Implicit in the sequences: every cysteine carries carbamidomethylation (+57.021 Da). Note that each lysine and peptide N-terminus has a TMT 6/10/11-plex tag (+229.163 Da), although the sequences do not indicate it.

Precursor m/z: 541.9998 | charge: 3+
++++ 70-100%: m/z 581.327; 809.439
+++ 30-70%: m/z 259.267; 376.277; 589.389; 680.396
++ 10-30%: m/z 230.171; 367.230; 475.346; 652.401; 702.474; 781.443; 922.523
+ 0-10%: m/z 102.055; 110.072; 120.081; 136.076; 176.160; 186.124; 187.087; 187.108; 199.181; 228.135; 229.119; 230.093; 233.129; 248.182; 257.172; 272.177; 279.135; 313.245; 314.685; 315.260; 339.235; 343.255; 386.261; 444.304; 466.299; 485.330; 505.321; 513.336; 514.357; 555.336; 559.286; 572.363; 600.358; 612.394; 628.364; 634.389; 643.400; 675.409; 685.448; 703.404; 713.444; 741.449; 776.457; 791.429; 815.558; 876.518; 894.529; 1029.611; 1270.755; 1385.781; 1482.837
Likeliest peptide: HVDVEIINVK (tentative, 50%); else HVDVEILNVK (tentative, 50%)
Mass alone cannot separate the I and L versions.
Neutral mass: 1622.978 Da
What each peak is, assuming the first: 376.277 [y1], 475.346 [y2], 589.389 [y3], 702.474 [y4], 815.558 [y5], 367.230 [b1], 466.299 [b2], 581.327 [b3], 680.396 [b4], 809.439 [b5], 922.523 [b6], 572.363 [y3-NH3], 685.448 [y4-NH3], 513.336 [y7-H2O²⁺], 791.429 [b5-H2O], 339.235 [a1], 652.401 [a4], 781.443 [a5], 894.529 [a6], 228.135 [internal-IN], 229.119 [internal-VE], 102.055 [immonium E], 110.072 [immonium H], 230.171 [intact tag]

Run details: Derived from Bacillus subtilis PY79. Sample details: strain: PY79; material: mature spores; extract: high pH reversed-phase peptide fraction; fraction: 4. Proteolytic enzyme: trypsin. The experiment used Orbitrap Fusion as its mass spectrometer.